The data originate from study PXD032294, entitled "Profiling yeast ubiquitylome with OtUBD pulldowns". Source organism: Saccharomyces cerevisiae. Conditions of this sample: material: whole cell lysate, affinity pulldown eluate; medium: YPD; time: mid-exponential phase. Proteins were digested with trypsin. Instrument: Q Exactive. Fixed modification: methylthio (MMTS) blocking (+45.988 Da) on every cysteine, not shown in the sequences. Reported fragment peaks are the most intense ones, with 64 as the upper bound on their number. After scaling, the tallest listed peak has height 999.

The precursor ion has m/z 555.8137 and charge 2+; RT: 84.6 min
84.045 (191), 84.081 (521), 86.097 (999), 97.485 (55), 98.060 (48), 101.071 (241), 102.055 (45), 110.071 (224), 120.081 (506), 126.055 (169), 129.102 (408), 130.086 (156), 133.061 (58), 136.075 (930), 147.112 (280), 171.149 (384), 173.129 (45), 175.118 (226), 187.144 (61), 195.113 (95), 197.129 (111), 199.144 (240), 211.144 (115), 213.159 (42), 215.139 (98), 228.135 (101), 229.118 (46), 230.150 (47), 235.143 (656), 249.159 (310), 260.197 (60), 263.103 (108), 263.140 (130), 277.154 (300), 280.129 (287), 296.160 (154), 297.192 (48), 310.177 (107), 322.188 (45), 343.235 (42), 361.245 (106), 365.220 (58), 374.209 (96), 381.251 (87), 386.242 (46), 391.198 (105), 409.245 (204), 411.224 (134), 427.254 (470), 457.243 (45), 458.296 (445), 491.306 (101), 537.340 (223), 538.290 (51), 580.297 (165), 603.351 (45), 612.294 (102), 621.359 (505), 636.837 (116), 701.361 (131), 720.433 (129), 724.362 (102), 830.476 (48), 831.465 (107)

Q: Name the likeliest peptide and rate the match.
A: YVQVPLYTK
Certainty: 0.99
Lower-ranked matches: none in contention

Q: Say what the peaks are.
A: 86.097 = imm. L/I; 136.075 = imm. Y; 235.143 = a2; 84.081 = imm. K-NH3; 621.359 = y5; 129.102 = y1-H2O; 147.112 = y1; 101.071 = imm. Q; 84.045 = imm. Q-NH3; 130.086 = y1-NH3; 411.224 = y3; 263.140 = b2; 720.433 = y6; 831.465 = y7-NH3; 391.198 = b3; 374.209 = internal PLY; 830.476 = y7-H2O; 230.150 = y2-H2O; 603.351 = y5-H2O

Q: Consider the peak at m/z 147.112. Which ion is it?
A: The annotation at m/z 147.112 is y1, which stands for the last residue (K), charge 1+.

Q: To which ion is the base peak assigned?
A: The peak at m/z 86.097 is imm. L/I: the immonium ion of leucine or isoleucine.